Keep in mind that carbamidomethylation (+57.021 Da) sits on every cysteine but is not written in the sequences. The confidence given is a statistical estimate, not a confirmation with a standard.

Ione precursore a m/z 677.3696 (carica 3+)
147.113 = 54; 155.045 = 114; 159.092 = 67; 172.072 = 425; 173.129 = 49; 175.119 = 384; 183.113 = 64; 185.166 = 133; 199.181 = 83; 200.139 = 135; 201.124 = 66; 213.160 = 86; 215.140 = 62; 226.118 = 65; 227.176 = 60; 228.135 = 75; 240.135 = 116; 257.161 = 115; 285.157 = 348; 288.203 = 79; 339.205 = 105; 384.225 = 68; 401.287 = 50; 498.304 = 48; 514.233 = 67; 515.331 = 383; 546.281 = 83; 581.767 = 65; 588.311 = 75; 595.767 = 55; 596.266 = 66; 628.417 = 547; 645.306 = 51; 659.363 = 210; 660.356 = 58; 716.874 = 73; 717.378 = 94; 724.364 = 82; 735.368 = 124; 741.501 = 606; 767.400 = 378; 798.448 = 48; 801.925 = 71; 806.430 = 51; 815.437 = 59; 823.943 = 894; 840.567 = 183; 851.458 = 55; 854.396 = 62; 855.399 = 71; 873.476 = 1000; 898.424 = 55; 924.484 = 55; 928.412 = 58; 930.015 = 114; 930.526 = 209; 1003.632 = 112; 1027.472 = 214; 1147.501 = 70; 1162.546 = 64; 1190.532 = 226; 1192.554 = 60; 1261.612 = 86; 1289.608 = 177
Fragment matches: y14^2+ = 873.476; y13^2+ = 823.943; y6 = 741.501; y5 = 628.417; b2 = 172.072; y1 = 175.119; y4 = 515.331; y12^2+ = 767.400; b3 = 285.157; b10 = 1190.532; b9 = 1027.472; y7 = 840.567; b11 = 1289.608; int. NI-CO = 200.139; int. IV-CO = 185.166; b7 = 735.368; a3 = 257.161; b2-NH3 = 155.045; y15^2+ = 930.015; y8 = 1003.632; y11^2+ iso1 = 717.378; a11 = 1261.612; int. IV = 213.160; int. IL-CO = 199.181; y2 = 288.203; int. NI = 228.135; y11^2+ = 716.874; b4 = 384.225; a10 = 1162.546; int. LT = 215.140; int. IL = 227.176; y13-NH3^2+ = 815.437; b8 = 898.424; y3 = 401.287; y4-NH3 = 498.304
Proposed peptide: GNIVLTDYEYVILNILR, carrying a sodium ion in place of a proton (+21.982 Da) at an undetermined site
Assignment confidence: 90%
Protein match: Ribosome quality control complex subunit NEMF (NEMF, O60524); Taxon: Homo sapiens; Measured neutral mass: 2029.087 Da

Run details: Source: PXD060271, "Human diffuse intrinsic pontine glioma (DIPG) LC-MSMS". The sample comes from Homo sapiens. The enzyme used for digestion was trypsin. Fragmentation: HCD; instrument: Q Exactive HF.